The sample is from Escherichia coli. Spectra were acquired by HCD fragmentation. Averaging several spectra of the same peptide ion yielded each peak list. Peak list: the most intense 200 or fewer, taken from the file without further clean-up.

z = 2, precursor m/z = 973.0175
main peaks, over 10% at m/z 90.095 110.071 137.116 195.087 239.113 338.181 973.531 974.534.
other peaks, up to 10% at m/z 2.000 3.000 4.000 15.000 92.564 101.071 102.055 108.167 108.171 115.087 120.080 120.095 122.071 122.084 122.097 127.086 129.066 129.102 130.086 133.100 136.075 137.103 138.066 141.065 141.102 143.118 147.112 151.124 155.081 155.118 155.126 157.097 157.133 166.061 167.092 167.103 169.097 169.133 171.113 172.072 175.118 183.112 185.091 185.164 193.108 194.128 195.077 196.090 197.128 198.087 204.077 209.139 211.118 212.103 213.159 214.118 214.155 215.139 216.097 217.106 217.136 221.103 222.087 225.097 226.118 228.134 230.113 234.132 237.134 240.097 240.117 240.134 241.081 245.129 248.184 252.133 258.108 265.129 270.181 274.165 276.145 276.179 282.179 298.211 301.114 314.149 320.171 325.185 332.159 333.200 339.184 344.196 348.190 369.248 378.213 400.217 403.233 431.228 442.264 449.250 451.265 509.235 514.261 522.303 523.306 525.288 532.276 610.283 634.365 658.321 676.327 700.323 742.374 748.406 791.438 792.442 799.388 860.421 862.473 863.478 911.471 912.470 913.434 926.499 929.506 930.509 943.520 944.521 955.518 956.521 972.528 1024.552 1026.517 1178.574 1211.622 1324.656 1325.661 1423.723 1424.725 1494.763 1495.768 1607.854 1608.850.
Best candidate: THVLAVNGEIYNHQALR(+10) 99%
Modifications: a heavy SILAC label on R17 | Formula: C79[13C]6H135N23[15N]4O25 | Monoisotopic mass: 1944.0205 Da | Stretches of unproven order: T1-H2, N7-E9, H13-Q14, L16-R17
Marked peaks: y2 +LR(+10) at 298.211, y3 +A at 369.248, y5 +HQ at 634.365, y6 +N at 748.406, y7 +Y at 911.471, y8 +I at 1024.552, y11 +NGE at 1324.656, y12 +V at 1423.723, y13 +A at 1494.763, y14 +L at 1607.854, b2 +TH at 239.113, b3 +V at 338.181, b4 +L at 451.265, b5 +A at 522.303, b2-H2O at 221.103, b3-H2O at 320.171, a2 at 211.118, int(NGE) at 301.114, imm. Q at 101.071, imm. E at 102.055, imm. H at 110.071, imm. Y at 136.075, b2 13C at 240.117, b3 13C at 339.184, b5 13C at 523.306, y7 13C at 912.470, y11 13C at 1325.661, y12 13C at 1424.725, y13 13C at 1495.768, y14 13C at 1608.850